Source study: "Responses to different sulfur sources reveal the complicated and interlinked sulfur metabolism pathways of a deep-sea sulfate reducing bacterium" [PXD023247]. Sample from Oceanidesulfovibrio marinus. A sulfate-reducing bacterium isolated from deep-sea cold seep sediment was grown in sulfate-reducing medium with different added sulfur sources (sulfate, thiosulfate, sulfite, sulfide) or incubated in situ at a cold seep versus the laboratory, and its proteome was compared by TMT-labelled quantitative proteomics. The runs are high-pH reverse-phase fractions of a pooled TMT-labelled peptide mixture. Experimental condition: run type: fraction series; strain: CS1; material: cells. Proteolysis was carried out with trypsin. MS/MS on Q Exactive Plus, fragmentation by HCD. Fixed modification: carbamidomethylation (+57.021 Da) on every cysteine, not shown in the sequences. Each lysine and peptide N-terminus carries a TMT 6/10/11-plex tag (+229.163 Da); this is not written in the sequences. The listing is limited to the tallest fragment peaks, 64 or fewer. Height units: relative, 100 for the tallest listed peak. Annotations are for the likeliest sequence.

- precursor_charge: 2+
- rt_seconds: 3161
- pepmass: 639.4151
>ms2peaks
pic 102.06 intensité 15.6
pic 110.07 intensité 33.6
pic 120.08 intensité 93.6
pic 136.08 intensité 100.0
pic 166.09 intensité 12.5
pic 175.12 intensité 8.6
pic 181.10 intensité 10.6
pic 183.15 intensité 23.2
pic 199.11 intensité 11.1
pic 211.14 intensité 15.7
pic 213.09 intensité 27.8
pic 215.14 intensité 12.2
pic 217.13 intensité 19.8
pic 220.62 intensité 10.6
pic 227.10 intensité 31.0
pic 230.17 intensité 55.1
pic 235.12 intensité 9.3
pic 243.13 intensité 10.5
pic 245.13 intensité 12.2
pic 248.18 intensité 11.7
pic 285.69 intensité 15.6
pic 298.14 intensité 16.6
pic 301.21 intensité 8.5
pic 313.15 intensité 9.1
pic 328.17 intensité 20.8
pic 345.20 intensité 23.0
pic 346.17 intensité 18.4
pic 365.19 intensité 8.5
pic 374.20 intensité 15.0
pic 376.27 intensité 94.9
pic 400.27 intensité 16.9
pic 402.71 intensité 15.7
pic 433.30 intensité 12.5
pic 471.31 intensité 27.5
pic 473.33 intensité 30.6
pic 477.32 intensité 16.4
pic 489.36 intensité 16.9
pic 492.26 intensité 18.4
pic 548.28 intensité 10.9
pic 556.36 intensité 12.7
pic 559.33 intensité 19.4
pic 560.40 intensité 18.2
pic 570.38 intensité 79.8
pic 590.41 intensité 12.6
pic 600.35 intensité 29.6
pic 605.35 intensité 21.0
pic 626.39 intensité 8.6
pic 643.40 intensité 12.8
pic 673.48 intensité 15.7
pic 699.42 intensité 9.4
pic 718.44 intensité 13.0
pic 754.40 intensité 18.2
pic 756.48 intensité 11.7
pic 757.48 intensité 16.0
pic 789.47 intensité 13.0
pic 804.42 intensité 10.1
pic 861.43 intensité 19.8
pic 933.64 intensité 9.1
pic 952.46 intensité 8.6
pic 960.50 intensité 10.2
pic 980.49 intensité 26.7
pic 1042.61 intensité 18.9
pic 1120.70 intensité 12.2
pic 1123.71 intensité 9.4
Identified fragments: [(376.27, "y1"), (489.36, "y2"), (560.40, "y3"), (673.48, "y4"), (933.64, "y6"), (345.20, "b1"), (492.26, "b2"), (605.35, "b3"), (718.44, "b4"), (789.47, "b5"), (120.08, "immonium F"), (230.17, "intact tag")]
Best hit: DFILALK (99%)
PTMs: only the fixed ones; Elemental formula: C56[13C]8H106N10[15N]2O14; Calculated monoisotopic mass: 1276.8161 Da; Error: -0.3 ppm; Intensity explained: 29%; Bonds covered: 6 of 6; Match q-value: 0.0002; Organism: Oceanidesulfovibrio marinus; Measured neutral mass: 1276.816 Da; Stretches of unproven order: none
Further peaks fit a co-eluting peptide: AVAEM[+15.9949]GGVPDPFTLELAEPEALHPPK (5+, m/z 638.75): b2 400.27, b3 471.31, y2 473.33, y3 570.38, b4 600.35, b7 861.43, b8 960.50